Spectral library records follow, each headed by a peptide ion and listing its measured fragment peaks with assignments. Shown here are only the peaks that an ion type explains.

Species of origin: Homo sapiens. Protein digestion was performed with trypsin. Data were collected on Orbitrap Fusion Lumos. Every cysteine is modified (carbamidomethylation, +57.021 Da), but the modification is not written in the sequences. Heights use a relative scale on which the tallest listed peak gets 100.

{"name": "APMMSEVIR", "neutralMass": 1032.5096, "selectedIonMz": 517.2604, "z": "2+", "mass_to_charge": [104.05, 141.10, 169.10, 175.12, 201.11, 229.10, 270.19, 288.20, 300.13, 387.27, 481.74, 603.35, 734.39, 865.43, 962.48], "y": [10, 29, 23, 15, 25, 17, 6, 6, 7, 10, 35, 61, 100, 89, 10], "ion": ["immonium M", "a2", "b2", "y1", "internal-PM-CO", "internal-PM", "y2-H2O", "y2", "b3", "y3", "y8^2", "y5", "y6", "y7", "y8"]}
Probability correct: 0.99